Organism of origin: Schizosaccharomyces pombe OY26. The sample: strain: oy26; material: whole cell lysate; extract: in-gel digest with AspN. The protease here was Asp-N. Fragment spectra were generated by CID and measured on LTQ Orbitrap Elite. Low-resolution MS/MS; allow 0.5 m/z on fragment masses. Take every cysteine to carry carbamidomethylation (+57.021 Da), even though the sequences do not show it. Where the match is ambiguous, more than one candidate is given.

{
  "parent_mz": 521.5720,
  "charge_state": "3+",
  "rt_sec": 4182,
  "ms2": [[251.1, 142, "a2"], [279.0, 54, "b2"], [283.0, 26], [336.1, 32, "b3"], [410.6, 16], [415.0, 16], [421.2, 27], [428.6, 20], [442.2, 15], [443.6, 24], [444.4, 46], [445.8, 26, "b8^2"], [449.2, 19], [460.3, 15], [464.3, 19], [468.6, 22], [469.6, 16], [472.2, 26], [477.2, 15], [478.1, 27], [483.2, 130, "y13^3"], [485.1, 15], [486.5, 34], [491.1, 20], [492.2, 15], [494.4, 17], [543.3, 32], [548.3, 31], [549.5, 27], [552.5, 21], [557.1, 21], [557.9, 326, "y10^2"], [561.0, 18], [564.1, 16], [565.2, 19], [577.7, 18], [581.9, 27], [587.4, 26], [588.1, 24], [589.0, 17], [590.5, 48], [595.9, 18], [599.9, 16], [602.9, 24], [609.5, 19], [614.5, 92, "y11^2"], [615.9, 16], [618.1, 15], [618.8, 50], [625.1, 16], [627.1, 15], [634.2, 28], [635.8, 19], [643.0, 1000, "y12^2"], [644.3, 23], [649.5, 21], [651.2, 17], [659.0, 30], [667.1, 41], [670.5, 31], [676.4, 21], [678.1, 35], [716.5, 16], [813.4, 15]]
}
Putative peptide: DYGIDLGRNVCHGS
Assignment confidence: secure
Modifications: only the fixed ones; Elemental formula: C64H99N21O23S; Monoisotopic mass: 1561.6943 Da; Backbone bonds with an ion: 5 of 13; From protein: Nucleoside diphosphate kinase (ndk1, P49740); Protein positions: 106-119; Precursor neutral mass: 1561.694 Da; Order not shown by the fragments: D5-R8, N9-S14